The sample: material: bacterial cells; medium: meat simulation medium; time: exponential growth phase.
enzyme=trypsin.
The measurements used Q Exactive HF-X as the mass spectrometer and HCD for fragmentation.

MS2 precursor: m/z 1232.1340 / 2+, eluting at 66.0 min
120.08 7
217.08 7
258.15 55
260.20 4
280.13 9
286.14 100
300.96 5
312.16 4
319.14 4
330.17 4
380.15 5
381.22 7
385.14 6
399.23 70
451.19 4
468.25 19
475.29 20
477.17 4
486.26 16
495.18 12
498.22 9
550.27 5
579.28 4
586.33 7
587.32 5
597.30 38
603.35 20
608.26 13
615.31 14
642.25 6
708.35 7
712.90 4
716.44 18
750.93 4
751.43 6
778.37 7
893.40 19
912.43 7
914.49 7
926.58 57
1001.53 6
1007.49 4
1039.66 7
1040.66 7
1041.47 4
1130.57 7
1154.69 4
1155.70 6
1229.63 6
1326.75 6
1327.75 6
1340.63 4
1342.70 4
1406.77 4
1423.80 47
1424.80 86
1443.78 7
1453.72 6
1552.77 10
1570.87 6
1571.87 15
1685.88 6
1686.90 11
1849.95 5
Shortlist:
#1 [+57.0215]-DLLSEYDFPGDDIPIIQGSALK | more likely than not
Peak assignments:
260.20,y2
475.29,y5
603.35,y6
716.44,y7
926.58,y9
1039.66,y10
1154.69,y11
1326.75,y13
1423.80,y14
1570.87,y15
286.14,b2
399.23,b3
486.26,b4
615.31,b5
778.37,b6
893.40,b7
586.33,y6-NH3
1406.77,y14-NH3
381.22,b3-H2O
468.25,b4-H2O
597.30,b5-H2O
258.15,a2
217.08,int SE
312.16,int LSE-H2O
330.17,int LSE
380.15,int SEY
385.14,int PGDD
495.18,int SEYD
498.22,int PGDDI
120.08,imm F
1040.66,y10+i
1327.75,y13+i